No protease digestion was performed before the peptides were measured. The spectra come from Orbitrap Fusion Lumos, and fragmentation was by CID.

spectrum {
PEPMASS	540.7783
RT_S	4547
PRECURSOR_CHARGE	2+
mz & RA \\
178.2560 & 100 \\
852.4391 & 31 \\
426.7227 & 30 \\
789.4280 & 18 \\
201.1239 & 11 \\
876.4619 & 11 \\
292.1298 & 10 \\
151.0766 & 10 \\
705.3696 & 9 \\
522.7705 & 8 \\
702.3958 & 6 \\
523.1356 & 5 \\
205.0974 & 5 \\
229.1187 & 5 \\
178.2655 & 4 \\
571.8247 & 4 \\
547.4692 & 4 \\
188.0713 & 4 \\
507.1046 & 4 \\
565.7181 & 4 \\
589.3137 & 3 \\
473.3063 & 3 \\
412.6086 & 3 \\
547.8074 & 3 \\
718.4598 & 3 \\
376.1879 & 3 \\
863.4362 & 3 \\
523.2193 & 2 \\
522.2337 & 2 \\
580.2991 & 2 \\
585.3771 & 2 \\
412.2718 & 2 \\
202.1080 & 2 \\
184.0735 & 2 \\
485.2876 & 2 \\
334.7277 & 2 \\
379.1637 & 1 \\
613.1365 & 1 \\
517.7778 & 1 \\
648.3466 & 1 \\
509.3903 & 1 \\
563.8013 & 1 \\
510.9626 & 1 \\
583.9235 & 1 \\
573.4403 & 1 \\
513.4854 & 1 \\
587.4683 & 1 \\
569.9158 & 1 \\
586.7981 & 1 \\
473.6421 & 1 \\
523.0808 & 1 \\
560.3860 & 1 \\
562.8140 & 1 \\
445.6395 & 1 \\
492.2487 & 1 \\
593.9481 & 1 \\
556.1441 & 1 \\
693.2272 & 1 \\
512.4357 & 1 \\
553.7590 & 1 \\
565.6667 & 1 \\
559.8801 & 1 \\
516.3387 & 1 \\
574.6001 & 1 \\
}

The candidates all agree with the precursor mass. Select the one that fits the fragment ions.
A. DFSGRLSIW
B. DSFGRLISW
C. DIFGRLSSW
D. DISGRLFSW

Option: C; peptide: DIFGRLSSW. Count the b and y ions that match: 2 for A, 4 for B, 14 for C and 7 for D.

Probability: 99%
Assigned peaks: 201.1239: a2, 205.0974: y1, 229.1187: b2, 292.1298: y2, 376.1879: b3, 379.1637: y3, 426.7227: y7 2+, 492.2487: y4, 589.3137: b5, 648.3466: y5, 702.3958: b6, 705.3696: y6, 789.4280: b7, 852.4391: y7, 876.4619: b8